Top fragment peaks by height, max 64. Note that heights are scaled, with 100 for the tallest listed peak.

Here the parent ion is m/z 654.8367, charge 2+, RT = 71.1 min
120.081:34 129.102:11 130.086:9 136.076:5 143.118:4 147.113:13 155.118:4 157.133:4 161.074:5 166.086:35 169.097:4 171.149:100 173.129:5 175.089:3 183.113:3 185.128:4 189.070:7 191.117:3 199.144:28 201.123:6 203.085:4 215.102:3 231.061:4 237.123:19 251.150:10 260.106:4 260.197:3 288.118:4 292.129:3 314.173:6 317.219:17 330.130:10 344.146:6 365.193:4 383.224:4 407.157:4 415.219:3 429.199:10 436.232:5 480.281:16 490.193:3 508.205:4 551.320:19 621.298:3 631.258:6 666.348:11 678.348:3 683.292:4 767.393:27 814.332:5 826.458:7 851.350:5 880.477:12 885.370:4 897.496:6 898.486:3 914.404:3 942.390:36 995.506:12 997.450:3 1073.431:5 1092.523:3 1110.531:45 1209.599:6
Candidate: VVDDITDAYGIK
Estimated confidence: confident
PTMs: none; Error: -1.6 ppm; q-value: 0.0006
Assignments:
120.081 34 ?
129.102 11 y1-H2O
130.086 9 y1-NH3
136.076 5 imm. Y
143.118 4 ?
147.113 13 y1
155.118 4 ?
157.133 4 ?
161.074 5 ?
166.086 35 ?
169.097 4 ?
171.149 100 a2
173.129 5 ?
175.089 3 ?
183.113 3 ?
185.128 4 ?
189.070 7 ?
191.117 3 ?
199.144 28 b2
201.123 6 ?
203.085 4 ?
215.102 3 int VD
231.061 4 int DD
237.123 19 ?
251.150 10 ?
260.106 4 ?
260.197 3 y2
288.118 4 int TDA
292.129 3 int AYG
314.173 6 b3
317.219 17 y3
330.130 10 int VDD
344.146 6 int DDI
365.193 4 ?
383.224 4 ?
407.157 4 int DAYG
415.219 3 ?
429.199 10 b4
436.232 5 ?
480.281 16 y4
490.193 3 ?
508.205 4 ?
551.320 19 y5
621.298 3 ?
631.258 6 ?
666.348 11 y6
678.348 3 ?
683.292 4 ?
767.393 27 y7
814.332 5 ?
826.458 7 ?
851.350 5 ?
880.477 12 y8
885.370 4 ?
897.496 6 ?
898.486 3 ?
914.404 3 ?
942.390 36 ?
995.506 12 y9
997.450 3 ?
1073.431 5 ?
1092.523 3 y10-H2O
1110.531 45 y10
1209.599 6 y11

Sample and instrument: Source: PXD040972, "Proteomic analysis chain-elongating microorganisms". The sample: organism: Clostridium kluyveri-dominated enrichment culture; material: cell pellet; medium: mineral medium. Proteolytic enzyme: trypsin. The peptide ions were fragmented by HCD; the mass spectrometer was Q Exactive.